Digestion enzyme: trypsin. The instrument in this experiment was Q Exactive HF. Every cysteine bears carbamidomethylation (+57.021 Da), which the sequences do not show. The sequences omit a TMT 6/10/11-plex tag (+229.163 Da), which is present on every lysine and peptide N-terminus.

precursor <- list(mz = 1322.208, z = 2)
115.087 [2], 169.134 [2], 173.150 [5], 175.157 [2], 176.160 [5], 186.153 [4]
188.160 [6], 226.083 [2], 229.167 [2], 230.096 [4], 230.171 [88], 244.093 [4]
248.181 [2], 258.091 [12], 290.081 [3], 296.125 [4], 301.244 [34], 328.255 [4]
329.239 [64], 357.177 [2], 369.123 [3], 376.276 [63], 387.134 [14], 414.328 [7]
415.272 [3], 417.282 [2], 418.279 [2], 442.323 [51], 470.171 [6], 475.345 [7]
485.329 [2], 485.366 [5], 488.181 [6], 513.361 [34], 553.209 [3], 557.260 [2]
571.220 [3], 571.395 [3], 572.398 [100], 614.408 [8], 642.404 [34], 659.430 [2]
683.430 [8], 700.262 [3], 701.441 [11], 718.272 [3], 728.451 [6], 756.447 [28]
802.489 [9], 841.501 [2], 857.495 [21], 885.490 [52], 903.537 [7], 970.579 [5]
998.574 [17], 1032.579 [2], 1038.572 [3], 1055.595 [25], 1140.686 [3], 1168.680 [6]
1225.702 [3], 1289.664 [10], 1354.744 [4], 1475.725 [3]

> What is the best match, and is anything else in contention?
VLAENEIGIGEPCETTEPVK - 99%

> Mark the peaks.
EN-H2O internal (226.083) | PC-CO internal (230.096) | whole tag (230.171) | EN internal (244.093) | PC internal (258.091) | CE internal (290.081) | a1 (301.244) | b1 (329.239) | NEI internal (357.177) | EPC-H2O internal (369.123) | y1 (376.276) | EPC internal (387.134) | a2 (414.328) | b2 (442.323) | y2 (475.345) | a3 (485.366) | PCET internal (488.181) | b3 (513.361) | y3 (572.398) | a4 (614.408) | b4 (642.404) | y4-H2O (683.430) | y4 (701.441) | PCETTE internal (718.272) | a5 (728.451) | b5 (756.447) | y5 (802.489) | a6 (857.495) | b6 (885.490) | y6 (903.537) | a7 (970.579) | b7 (998.574) | y7 (1032.579) | b8-NH3 (1038.572) | b8 (1055.595) | a9 (1140.686) | b9 (1168.680) | b10 (1225.702) | y9 (1289.664) | b11 (1354.744) | y11 (1475.725)

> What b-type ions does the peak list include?
b1, b2, b3, b4, b5, b6, b7, b8, b9, b10 and b11.

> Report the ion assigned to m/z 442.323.
The ion observed at m/z 442.323 is b2. It represents the first 2 residues (VL), charge 1+.

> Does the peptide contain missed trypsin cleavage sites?
Missed cleavages: none.

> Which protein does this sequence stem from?
Titin (Ttn, A2ASS6), residues 29228 to 29247.